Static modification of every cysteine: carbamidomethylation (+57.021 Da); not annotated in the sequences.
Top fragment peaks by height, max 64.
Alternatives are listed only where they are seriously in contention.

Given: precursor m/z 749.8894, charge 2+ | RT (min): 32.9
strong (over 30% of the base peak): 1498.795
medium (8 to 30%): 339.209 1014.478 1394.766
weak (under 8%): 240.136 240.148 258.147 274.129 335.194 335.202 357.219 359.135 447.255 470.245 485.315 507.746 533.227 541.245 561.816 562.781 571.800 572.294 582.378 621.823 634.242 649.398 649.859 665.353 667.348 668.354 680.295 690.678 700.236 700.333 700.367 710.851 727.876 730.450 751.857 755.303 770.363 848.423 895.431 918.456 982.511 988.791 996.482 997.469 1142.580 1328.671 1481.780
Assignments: [(335.194, "y3"), (770.363, "y7"), (1014.478, "y9"), (507.746, "y9++"), (1142.580, "y10"), (571.800, "y10++"), (1328.671, "y12"), (700.367, "y13++"), (258.147, "b3"), (357.219, "b4"), (485.315, "b5"), (582.378, "b6"), (996.482, "y9-H2O"), (997.469, "y9-NH3"), (562.781, "y10-H2O++"), (240.136, "b3-H2O"), (339.209, "b4-H2O"), (1498.795, "parent"), (533.227, "internal PFGAC"), (680.295, "internal PFGACF")]
Interpretation: VASVKPFGACFSTK
Reliability: 99%
Chemical formula: C68H107N17O19S; Theoretical neutral mass: 1497.7650 Da; Matched intensity: 69%; Bonds covered: 8 of 13; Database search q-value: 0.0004; Measured neutral mass: 1497.764 Da; Residues the ladder does not order: G8-F11, S12-K14

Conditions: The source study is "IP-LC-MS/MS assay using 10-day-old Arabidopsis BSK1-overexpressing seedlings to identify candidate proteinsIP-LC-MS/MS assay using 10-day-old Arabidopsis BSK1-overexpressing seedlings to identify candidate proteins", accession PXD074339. Organism(s): Arabidopsis thaliana. Sample details: material: seedlings; time: 10 days; extract: anti-GFP immunoprecipitation. The proteins underwent trypsin digestion. Acquired on timsTOF Pro with CID.